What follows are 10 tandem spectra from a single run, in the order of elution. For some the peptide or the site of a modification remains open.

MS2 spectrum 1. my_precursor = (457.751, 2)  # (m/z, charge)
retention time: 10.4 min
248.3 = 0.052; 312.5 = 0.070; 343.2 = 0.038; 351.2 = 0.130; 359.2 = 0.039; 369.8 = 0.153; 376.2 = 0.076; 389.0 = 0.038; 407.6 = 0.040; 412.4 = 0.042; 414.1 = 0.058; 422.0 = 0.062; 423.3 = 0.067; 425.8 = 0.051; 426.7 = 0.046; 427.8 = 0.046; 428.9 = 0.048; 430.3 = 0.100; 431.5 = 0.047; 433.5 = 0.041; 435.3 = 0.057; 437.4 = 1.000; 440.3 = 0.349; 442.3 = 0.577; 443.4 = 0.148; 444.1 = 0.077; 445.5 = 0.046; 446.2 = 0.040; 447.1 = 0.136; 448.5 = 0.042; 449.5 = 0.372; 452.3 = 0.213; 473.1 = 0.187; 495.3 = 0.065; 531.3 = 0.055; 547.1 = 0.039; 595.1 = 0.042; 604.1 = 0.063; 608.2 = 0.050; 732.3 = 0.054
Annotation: none made
Peptide: unidentified
Neutral mass: 913.487 Da

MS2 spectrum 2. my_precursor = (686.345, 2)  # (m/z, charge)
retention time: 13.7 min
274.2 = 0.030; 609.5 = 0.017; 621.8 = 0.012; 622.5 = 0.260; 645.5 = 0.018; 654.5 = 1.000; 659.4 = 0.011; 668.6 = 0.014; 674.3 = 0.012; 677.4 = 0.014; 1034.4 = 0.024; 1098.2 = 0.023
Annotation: y2 (274.2) | b8 (1098.2)
Peptide: (+229.16)-GM(+15.99)M(+15.99)STVTEVR, about even
Neutral mass: 1370.675 Da

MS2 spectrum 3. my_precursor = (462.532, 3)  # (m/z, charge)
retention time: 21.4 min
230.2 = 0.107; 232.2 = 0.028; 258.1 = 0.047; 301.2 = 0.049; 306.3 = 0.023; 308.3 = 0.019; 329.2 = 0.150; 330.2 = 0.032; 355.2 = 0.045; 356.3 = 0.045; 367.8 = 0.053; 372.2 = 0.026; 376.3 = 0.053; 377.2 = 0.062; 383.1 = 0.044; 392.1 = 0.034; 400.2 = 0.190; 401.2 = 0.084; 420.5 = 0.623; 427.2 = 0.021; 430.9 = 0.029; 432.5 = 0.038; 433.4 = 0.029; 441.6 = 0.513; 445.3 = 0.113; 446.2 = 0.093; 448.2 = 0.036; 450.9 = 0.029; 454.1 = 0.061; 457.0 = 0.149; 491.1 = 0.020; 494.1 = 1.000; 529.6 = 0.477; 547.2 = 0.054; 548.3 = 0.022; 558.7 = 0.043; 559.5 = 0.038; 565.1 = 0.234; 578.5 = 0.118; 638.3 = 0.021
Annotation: none made
Peptide: unidentified
Neutral mass: 1384.574 Da

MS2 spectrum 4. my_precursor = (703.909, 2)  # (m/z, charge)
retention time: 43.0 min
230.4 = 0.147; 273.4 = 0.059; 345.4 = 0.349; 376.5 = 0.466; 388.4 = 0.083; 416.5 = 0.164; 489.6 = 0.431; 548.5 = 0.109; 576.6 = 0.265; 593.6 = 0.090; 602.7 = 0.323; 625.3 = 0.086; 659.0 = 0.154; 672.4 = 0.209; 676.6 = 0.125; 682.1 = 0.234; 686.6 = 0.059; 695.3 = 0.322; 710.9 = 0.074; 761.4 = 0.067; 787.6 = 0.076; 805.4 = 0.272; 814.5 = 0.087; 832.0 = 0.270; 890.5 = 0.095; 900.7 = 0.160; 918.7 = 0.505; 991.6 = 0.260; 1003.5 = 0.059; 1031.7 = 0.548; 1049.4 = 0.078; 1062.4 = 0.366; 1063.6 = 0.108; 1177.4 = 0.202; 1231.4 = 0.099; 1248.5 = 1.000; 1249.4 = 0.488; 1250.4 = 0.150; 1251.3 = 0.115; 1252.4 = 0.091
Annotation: y1 (376.5) | y2 (489.6) | y3 (602.7) | y5 (832.0) | y6 (991.6) | b1 (345.4) | b2 (416.5) | b3 (576.6) | b5 (805.4) | b6 (918.7) | b7 (1031.7) | b5-H2O (787.6) | b6-H2O (900.7) | a2 (388.4) | a3 (548.5) | a4 (676.6) | precursor-H2O²⁺ (695.3)
Peptide: (+229.16)-DAC(+57.02)QTLLK(+229.16), highly likely
Theoretical neutral mass: 1405.8005 Da; Share of listed intensity explained: 53%; From protein: Aldehyde oxidase (AOX1, Q06278); Neutral mass: 1405.803 Da

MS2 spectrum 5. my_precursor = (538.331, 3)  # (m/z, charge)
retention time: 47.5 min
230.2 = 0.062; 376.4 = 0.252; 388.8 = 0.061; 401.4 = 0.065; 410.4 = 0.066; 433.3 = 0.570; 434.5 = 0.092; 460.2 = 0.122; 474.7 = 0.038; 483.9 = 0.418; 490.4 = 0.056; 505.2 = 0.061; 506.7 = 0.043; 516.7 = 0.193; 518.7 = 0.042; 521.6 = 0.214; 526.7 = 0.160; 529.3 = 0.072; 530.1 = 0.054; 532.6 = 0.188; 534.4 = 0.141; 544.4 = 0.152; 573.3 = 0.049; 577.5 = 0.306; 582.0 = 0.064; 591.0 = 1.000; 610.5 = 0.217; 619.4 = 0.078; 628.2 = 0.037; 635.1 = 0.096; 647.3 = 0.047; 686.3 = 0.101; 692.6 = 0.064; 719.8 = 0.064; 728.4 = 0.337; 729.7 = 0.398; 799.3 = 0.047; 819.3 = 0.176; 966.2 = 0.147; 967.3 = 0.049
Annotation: y1 (376.4) | y3 (544.4) | y8²⁺ (577.5) | y9²⁺ (635.1) | b2 (460.2) | b3 (573.3) | b4 (686.3) | b5 (799.3) | b9²⁺ (619.4) | b9-H2O²⁺ (610.5) | b7-H2O²⁺ or b7-NH3²⁺ (526.7) | precursor-H2O³⁺ (532.6)
Peptide: (+229.16)-DDILINRPAK(+229.16), highly likely
Theoretical neutral mass: 1611.9714 Da; Share of listed intensity explained: 28%; From protein: U3 small nucleolar RNA-associated protein 15 homolog (UTP15, Q8TED0); Neutral mass: 1611.971 Da

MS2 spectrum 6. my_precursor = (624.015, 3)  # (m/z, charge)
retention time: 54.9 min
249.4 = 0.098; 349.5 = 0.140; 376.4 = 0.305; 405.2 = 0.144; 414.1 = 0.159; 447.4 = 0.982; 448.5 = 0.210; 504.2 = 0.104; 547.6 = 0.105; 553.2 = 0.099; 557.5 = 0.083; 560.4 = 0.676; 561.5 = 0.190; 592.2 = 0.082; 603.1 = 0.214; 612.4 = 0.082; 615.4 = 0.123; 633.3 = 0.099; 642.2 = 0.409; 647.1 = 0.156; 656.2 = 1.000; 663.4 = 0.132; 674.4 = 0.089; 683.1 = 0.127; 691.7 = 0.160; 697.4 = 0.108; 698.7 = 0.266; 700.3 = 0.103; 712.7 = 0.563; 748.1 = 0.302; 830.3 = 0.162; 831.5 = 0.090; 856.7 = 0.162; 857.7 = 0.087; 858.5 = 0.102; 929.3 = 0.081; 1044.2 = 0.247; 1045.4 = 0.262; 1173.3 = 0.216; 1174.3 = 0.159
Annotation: y1 (376.4) | y2 (447.4) | y3 (560.4) | y4 (697.4) | y4²⁺ (349.5) | y5²⁺ (414.1) | y8²⁺ (592.2) | b9²⁺ (656.2) | b10²⁺ (712.7) | b11²⁺ (748.1) | y2 13C (448.5) | y3 13C (561.5)
Peptide: (+229.16)-NLTELEDEHLAK(+229.16), highly likely
Theoretical neutral mass: 1869.0249 Da; Share of listed intensity explained: 53%; From protein: Nuclear valosin-containing protein-like (NVL, O15381); Neutral mass: 1869.023 Da

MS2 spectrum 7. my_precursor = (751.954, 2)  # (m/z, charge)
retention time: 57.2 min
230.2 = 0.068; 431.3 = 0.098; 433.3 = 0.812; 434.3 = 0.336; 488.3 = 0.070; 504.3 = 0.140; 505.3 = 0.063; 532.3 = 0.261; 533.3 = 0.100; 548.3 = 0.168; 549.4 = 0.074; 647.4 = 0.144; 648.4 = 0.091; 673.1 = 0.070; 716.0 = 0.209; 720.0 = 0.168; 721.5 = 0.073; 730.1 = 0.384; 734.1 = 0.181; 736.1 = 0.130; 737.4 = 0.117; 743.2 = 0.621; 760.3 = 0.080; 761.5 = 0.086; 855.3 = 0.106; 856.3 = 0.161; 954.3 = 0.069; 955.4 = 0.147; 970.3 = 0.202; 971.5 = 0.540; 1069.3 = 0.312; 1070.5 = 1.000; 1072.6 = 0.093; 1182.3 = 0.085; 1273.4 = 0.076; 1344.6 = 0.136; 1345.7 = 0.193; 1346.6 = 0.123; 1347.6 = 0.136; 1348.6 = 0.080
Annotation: none made
Peptide: unidentified
Neutral mass: 1501.893 Da

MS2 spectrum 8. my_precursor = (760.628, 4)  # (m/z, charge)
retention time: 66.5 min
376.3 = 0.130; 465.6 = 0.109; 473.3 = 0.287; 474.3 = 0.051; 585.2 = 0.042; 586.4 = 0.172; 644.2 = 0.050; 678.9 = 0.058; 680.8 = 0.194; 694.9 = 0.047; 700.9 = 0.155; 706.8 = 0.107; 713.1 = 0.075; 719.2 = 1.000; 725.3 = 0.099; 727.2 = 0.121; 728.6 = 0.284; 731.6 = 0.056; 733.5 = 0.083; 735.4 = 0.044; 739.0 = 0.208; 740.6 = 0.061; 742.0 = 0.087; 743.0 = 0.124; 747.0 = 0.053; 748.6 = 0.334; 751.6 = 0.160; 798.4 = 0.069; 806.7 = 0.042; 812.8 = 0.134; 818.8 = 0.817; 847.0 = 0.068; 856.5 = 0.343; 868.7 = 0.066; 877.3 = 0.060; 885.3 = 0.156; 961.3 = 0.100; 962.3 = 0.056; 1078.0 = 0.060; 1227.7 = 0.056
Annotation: none made
Peptide: unassigned
Neutral mass: 3038.483 Da

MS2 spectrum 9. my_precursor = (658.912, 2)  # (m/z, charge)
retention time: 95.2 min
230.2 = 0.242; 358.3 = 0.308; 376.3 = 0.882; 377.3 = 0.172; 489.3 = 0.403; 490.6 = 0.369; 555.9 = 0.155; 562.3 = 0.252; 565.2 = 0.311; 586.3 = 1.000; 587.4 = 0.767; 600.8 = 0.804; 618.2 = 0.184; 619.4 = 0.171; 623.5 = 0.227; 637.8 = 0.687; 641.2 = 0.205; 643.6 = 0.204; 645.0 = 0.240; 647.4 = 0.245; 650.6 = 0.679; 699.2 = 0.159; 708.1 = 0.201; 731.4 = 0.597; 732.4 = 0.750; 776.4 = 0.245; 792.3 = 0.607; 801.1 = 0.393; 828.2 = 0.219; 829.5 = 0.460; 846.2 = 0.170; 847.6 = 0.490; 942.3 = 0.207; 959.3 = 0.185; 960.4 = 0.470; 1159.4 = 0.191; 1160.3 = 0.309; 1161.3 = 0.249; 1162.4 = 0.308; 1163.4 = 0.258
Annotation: y1 (376.3) | y2 (489.3) | y4 (731.4) | b1 (358.3) | b3 (586.3) | y1 13C (377.3)
Peptide: (+229.16)-QLDIELK(+229.16), about even; else (+229.16)-QLDLELK(+229.16), about even
Neutral mass: 1315.809 Da

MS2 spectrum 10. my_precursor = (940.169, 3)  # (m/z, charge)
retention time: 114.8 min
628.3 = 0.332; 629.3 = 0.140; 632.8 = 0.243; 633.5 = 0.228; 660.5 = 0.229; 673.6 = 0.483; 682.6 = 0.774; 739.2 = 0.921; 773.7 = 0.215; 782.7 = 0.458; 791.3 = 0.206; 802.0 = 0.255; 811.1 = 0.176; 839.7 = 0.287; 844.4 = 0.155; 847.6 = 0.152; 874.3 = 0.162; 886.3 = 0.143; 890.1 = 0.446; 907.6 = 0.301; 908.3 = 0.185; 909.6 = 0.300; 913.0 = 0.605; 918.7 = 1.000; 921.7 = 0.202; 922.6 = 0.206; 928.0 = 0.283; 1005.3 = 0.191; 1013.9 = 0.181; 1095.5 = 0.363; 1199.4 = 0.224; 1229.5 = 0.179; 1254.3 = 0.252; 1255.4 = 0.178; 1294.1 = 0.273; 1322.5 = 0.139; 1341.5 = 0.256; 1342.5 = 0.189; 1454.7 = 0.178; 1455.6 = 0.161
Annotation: none made
Peptide: no peptide assigned
Neutral mass: 2817.485 Da

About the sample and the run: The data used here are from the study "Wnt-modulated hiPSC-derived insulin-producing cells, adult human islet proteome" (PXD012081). The sample material stems from Homo sapiens. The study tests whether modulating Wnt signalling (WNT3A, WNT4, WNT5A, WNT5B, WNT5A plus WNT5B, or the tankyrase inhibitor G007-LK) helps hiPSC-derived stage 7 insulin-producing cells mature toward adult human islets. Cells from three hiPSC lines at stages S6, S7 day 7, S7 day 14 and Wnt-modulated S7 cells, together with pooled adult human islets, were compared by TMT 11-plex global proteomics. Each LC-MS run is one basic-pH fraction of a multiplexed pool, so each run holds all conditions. Conditions of this sample: run type: fraction series; material: hiPSC-derived pancreatic endocrine cells and adult pancreatic islets (mixed in TMT pool); extract: basic pH reversed-phase peptide fraction. Proteolytic enzyme: trypsin. Fragmentation: CID; instrument: Orbitrap Fusion. The fragment scans are low resolution (about ±0.5 m/z).